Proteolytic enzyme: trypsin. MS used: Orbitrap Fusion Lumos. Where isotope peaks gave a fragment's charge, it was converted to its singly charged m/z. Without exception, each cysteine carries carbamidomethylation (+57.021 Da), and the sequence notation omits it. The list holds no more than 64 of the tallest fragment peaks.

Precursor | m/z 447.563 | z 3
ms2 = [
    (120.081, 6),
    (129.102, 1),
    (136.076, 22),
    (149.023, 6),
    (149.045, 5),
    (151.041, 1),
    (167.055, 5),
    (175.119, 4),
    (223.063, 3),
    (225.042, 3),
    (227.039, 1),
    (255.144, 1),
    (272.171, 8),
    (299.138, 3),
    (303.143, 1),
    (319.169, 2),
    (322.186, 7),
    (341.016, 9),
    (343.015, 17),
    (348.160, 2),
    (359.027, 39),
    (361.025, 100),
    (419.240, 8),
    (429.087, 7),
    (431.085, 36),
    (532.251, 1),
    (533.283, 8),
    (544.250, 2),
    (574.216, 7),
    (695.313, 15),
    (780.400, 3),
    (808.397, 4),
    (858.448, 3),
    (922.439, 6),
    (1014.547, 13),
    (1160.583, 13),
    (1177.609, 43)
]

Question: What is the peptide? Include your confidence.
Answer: YYRPDLNFPR
Assignment confidence: high, 99%

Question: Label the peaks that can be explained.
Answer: Imm-F = 120.081 | Imm-Y = 136.076 | y1 = 175.119 | y2-NH3 = 255.144 | y2 = 272.171 | a2 = 299.138 | b5(2+) = 348.160 | y3 = 419.240 | YRPD internal = 532.251 | y4 = 533.283 | b5 = 695.313 | a6 = 780.400 | b6 = 808.397 | y7 = 858.448 | b7 = 922.439 | y8 = 1014.547 | y9-NH3 = 1160.583 | y9 = 1177.609